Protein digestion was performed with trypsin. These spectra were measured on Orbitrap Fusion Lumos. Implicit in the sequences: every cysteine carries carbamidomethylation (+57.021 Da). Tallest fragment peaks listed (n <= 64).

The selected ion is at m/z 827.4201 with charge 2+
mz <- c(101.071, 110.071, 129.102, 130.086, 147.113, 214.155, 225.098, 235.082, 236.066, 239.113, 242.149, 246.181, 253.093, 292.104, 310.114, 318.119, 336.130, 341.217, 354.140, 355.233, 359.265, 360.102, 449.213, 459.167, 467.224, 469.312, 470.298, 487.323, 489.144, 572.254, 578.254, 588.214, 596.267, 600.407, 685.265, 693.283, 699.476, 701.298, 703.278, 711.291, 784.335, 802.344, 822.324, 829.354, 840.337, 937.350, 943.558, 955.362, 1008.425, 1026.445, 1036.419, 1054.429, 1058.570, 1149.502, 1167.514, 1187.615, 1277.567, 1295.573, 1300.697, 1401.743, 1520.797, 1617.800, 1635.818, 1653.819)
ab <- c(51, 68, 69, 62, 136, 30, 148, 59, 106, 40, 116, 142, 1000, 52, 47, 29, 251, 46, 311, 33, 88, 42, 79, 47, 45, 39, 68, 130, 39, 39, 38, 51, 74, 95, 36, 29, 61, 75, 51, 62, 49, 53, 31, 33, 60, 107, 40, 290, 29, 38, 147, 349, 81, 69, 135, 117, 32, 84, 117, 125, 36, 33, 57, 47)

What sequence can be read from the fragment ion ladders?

With a charge of 2+, the precursor at m/z 827.4201 amounts to 1652.826 Da as a neutral molecule.

Reading the y ions from the C-terminus, with water plus a proton (19.018) as the start:
y1 147.113: +128.095 = K
y2 246.181: +99.068 = V
y3 359.265: +113.084 = L/I
y4 487.323: +128.058 = Q
y5 600.407: +113.084 = L/I
y6 699.476: +99.069 = V
y? 1058.570: +359.094 = a gap of unknown composition
y? 1187.615: +129.045 = E
y? 1300.697: +113.082 = L/I
y? 1401.743: +101.046 = T
Whole peptide (MH+) minus the last y ion: 252.09 = a gap that could be D + H

Reading the b ions from the N-terminus, with a proton (1.007) as the start:
b2 253.093: +252.086 = a gap that could be D + H
b3 354.140: +101.047 = T
b4 467.224: +113.084 = L/I
b5 596.267: +129.043 = E
b6 711.291: +115.024 = D
b7 840.337: +129.046 = E
b8 955.362: +115.025 = D
b9 1054.429: +99.067 = V
b10 1167.514: +113.085 = L/I
b11 1295.573: +128.059 = Q
From the final b ion to the whole peptide (MH+ minus water): 340.25 = a gap of unknown composition

What the steps support is <252.086>TLEDEDVLQLVK; they leave the rest open. Mass does not tell L from I, so L stands for either.

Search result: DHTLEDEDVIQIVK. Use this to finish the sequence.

DH weighs 252.086, for the gap of 252.086.
Whole peptide: calculated 1652.826 Da, measured 1652.826.

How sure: secure, 99%
Annotated peaks:
| m/z | ion |
|---|---|
| 101.071 | imm. Q |
| 110.071 | imm. H |
| 129.102 | y1-18 |
| 130.086 | y1-17 |
| 147.113 | y1 |
| 214.155 | internal IQ-28 |
| 225.098 | a2 |
| 235.082 | b2-18 |
| 239.113 | internal HT |
| 242.149 | internal IQ |
| 246.181 | y2 |
| 253.093 | b2 |
| 336.130 | b3-18 |
| 341.217 | internal VIQ |
| 354.140 | b3 |
| 355.233 | internal IQI |
| 359.265 | y3 |
| 360.102 | internal DED |
| 449.213 | b4-18 |
| 459.167 | internal DEDV |
| 467.224 | b4 |
| 469.312 | y4-18 |
| 470.298 | y4-17 |
| 487.323 | y4 |
| 489.144 | internal EDED |
| 578.254 | b5-18 |
| 596.267 | b5 |
| 600.407 | y5 |
| 693.283 | b6-18 |
| 699.476 | y6 |
| 711.291 | b6 |
| 822.324 | b7-18 |
| 840.337 | b7 |
| 937.350 | b8-18 |
| 955.362 | b8 |
| 1036.419 | b9-18 |
| 1054.429 | b9 |
| 1058.570 | y9 |
| 1149.502 | b10-18 |
| 1167.514 | b10 |
| 1187.615 | y10 |
| 1277.567 | b11-18 |
| 1295.573 | b11 |
| 1300.697 | y11 |
| 1401.743 | y12 |
| 1520.797 | y13-18 |
| 1653.819 | precursor |